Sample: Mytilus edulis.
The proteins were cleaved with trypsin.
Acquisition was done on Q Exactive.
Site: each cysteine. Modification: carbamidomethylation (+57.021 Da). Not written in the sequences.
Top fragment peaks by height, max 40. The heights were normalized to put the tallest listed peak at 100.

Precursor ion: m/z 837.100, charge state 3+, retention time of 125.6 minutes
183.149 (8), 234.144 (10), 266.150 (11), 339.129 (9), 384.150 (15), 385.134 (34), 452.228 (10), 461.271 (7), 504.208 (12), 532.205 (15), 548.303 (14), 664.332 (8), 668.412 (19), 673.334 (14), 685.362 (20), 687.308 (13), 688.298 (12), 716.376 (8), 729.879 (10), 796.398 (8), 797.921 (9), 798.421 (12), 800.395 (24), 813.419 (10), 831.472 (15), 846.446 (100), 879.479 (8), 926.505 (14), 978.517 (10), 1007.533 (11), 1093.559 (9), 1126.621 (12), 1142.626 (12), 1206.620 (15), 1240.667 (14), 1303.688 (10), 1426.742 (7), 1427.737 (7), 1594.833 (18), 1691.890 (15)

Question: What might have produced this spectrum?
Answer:
- QTGDFVGLPPAWNSLLQHSNISK [0.99]

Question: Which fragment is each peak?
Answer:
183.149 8 ?
234.144 10 y2
266.150 11 internal PPA
339.129 9 ?
384.150 15 b4-H2O
385.134 34 b4-NH3
452.228 10 internal PPAW
461.271 7 y4
504.208 12 ?
532.205 15 b5-NH3
548.303 14 y5
664.332 8 ?
668.412 19 ?
673.334 14 ?
685.362 20 y6
687.308 13 b7-H2O
688.298 12 b7-NH3
716.376 8 ?
729.879 10 ?
796.398 8 y7-NH3
797.921 9 y14++
798.421 12 y14++ isotope
800.395 24 b8-H2O
813.419 10 y7
831.472 15 ?
846.446 100 y15++
879.479 8 ?
926.505 14 y8
978.517 10 ?
1007.533 11 ?
1093.559 9 ?
1126.621 12 y10
1142.626 12 ?
1206.620 15 ?
1240.667 14 y11
1303.688 10 ?
1426.742 7 y12
1427.737 7 y12 isotope
1594.833 18 y14
1691.890 15 y15

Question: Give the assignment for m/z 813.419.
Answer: What appears at m/z 813.419 is y7, namely the last 7 residues (QHSNISK), charge 1+.

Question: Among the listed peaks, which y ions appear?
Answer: y2, y4, y5, y6, y7, y8, y10, y11, y12, y14 and y15.

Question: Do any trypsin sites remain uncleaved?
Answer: Zero missed sites.